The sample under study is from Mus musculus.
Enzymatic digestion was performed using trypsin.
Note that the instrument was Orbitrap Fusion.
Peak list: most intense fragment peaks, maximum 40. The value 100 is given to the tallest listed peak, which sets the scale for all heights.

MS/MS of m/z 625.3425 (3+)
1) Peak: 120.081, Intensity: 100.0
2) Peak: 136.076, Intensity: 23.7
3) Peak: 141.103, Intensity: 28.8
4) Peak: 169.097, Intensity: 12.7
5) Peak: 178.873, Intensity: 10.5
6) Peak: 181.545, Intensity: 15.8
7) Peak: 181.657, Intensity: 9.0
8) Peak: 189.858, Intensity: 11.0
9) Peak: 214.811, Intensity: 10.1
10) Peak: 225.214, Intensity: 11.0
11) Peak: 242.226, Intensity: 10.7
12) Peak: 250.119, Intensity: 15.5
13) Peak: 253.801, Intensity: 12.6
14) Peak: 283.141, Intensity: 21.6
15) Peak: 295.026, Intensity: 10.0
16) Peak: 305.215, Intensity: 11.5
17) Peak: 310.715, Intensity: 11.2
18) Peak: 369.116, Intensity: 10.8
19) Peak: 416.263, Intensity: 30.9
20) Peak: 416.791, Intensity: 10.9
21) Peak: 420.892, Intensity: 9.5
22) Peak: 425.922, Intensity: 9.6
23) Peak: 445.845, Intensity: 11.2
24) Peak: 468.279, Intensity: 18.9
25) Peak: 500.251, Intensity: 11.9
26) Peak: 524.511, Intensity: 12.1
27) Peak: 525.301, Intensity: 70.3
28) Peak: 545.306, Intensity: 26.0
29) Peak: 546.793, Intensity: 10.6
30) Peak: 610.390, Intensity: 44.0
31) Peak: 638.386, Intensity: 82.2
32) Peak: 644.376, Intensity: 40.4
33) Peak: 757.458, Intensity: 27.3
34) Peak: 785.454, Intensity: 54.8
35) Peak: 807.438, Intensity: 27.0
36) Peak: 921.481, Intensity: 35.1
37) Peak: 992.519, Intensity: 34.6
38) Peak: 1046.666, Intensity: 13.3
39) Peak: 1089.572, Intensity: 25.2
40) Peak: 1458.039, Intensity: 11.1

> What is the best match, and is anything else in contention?
(tmtpro)-YGLFPANYVELRQ
Estimated confidence: almost certain, 99%
Runners-up: none close

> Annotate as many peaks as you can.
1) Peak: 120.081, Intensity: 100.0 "Imm-F"
2) Peak: 136.076, Intensity: 23.7 "Imm-Y"
3) Peak: 141.103, Intensity: 28.8 "internal PA-28"
4) Peak: 169.097, Intensity: 12.7 "internal PA"
5) Peak: 178.873, Intensity: 10.5 "unknown"
6) Peak: 181.545, Intensity: 15.8 "unknown"
7) Peak: 181.657, Intensity: 9.0 "unknown"
8) Peak: 189.858, Intensity: 11.0 "unknown"
9) Peak: 214.811, Intensity: 10.1 "unknown"
10) Peak: 225.214, Intensity: 11.0 "unknown"
11) Peak: 242.226, Intensity: 10.7 "unknown"
12) Peak: 250.119, Intensity: 15.5 "unknown"
13) Peak: 253.801, Intensity: 12.6 "unknown"
14) Peak: 283.141, Intensity: 21.6 "internal PAN"
15) Peak: 295.026, Intensity: 10.0 "unknown"
16) Peak: 305.215, Intensity: 11.5 "intact tag"
17) Peak: 310.715, Intensity: 11.2 "unknown"
18) Peak: 369.116, Intensity: 10.8 "unknown"
19) Peak: 416.263, Intensity: 30.9 "y3"
20) Peak: 416.791, Intensity: 10.9 "unknown"
21) Peak: 420.892, Intensity: 9.5 "unknown"
22) Peak: 425.922, Intensity: 9.6 "unknown"
23) Peak: 445.845, Intensity: 11.2 "unknown"
24) Peak: 468.279, Intensity: 18.9 "b1"
25) Peak: 500.251, Intensity: 11.9 "unknown"
26) Peak: 524.511, Intensity: 12.1 "unknown"
27) Peak: 525.301, Intensity: 70.3 "b2"
28) Peak: 545.306, Intensity: 26.0 "y4"
29) Peak: 546.793, Intensity: 10.6 "unknown"
30) Peak: 610.390, Intensity: 44.0 "a3"
31) Peak: 638.386, Intensity: 82.2 "b3"
32) Peak: 644.376, Intensity: 40.4 "y5"
33) Peak: 757.458, Intensity: 27.3 "a4"
34) Peak: 785.454, Intensity: 54.8 "b4"
35) Peak: 807.438, Intensity: 27.0 "y6"
36) Peak: 921.481, Intensity: 35.1 "y7"
37) Peak: 992.519, Intensity: 34.6 "y8"
38) Peak: 1046.666, Intensity: 13.3 "unknown"
39) Peak: 1089.572, Intensity: 25.2 "y9"
40) Peak: 1458.039, Intensity: 11.1 "unknown"

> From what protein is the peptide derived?
Src substrate cortactin (Cttn, Q60598), residues 534 to 546.

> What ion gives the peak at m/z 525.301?
m/z 525.301: b2, the first 2 residues (YG), charge 1+.

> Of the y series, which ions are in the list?
y3, y4, y5, y6, y7, y8 and y9.